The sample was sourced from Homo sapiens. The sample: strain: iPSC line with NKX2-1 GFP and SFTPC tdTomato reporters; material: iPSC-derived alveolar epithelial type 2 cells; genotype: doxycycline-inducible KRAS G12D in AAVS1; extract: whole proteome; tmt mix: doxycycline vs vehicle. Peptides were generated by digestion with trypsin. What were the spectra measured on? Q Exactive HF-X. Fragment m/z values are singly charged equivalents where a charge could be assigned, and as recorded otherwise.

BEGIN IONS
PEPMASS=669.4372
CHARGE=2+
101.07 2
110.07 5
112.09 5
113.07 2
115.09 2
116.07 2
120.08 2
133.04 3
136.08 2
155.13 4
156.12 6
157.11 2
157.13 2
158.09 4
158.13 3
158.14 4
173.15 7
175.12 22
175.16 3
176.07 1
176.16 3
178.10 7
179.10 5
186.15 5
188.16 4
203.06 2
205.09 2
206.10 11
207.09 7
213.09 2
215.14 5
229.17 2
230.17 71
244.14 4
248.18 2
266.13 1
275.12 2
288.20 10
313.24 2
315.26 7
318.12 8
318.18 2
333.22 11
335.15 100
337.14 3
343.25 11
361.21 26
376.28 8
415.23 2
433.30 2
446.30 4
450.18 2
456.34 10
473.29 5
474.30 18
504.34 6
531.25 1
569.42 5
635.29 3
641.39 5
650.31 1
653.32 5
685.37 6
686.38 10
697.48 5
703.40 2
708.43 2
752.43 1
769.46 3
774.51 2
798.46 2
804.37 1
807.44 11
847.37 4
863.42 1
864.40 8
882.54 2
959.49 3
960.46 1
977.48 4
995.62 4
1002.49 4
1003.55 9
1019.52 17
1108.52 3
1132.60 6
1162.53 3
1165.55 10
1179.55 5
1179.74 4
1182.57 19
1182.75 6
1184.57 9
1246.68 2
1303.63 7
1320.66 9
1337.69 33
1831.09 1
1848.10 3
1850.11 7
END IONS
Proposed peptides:
#1 [TMT6plex]-ILIQHQK[TMT6plex] (90%)
PTMs: a TMT 6/10/11-plex tag on the N-terminus and a TMT 6/10/11-plex tag on K7
Theoretical neutral mass: 1336.8597 Da
Mass error: +0.1 ppm
Explained intensity: 21%
Cleavages seen: 6 of 6
Protein's organism: Homo sapiens
Precursor neutral mass: 1336.860 Da
Residues the ladder does not order: none
Interpreted peaks: 376.28 = y1 | 504.34 = y2 | 641.39 = y3 | 769.46 = y4 | 882.54 = y5 | 995.62 = y6 | 343.25 = b1 | 456.34 = b2 | 569.42 = b3 | 697.48 = b4 | 752.43 = y4-NH3 | 473.29 = b6-NH3^2 | 315.26 = a1 | 101.07 = imm Q | 110.07 = imm H | 230.17 = intact tag